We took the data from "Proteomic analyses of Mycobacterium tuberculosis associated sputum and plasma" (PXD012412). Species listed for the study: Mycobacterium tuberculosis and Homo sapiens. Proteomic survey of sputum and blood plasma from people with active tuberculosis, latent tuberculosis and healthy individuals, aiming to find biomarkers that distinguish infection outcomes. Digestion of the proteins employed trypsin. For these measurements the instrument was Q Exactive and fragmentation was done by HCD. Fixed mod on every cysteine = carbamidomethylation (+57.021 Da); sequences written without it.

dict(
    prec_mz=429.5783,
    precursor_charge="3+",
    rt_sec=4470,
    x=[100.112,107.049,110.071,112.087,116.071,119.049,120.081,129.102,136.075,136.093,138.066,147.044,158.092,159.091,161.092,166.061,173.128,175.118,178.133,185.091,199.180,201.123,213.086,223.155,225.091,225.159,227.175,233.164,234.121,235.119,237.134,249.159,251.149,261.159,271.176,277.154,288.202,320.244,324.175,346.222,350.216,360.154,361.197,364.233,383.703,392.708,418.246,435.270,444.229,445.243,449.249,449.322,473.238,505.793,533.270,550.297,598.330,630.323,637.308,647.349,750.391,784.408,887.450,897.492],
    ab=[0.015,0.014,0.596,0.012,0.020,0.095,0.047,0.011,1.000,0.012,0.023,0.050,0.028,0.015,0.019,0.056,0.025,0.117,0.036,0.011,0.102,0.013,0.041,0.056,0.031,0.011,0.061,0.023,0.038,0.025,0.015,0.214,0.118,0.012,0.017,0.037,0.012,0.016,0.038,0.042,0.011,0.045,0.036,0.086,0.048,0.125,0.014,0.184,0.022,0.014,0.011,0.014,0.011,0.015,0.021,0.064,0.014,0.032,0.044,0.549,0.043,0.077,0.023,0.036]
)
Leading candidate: YLLLHPDFLR
ID confidence: 0.99
Molecular formula: C63H95N15O14
Error: -4.1 ppm
Bond coverage: 8 of 9
From protein: Alpha-N-acetylgalactosaminide alpha-2,6-sialyltransferase 1 (ST6GALNAC1, Q9NSC7)
Taxon: Homo sapiens
Residues whose order the peaks leave open: Y1-L2
Matched peaks: immonium H (110.071), immonium R-NH3 (112.087), immonium F (120.081), immonium Y (136.075), y2-NH3²⁺ (136.093), y1-NH3 (158.092), y1 (175.118), PD-CO internal (185.091), LL-CO internal (199.180), PD internal (213.086), LH-CO internal (223.155), LL internal (227.175), FL-CO internal (233.164), HP internal (235.119), a2 (249.159), LH internal (251.149), FL internal (261.159), y2-NH3 (271.176), b2 (277.154), y2 (288.202), y5²⁺ (324.175), PDF internal (360.154), LLH internal (364.233), y6-H2O²⁺ (383.703), y6²⁺ (392.708), y3-NH3 (418.246), y3 (435.270), y7²⁺ (449.249), PDFL internal (473.238), y8²⁺ (505.793), y4-NH3 (533.270), y4 (550.297), y5-NH3 (630.323), y5 (647.349), y6 (784.408), y7 (897.492)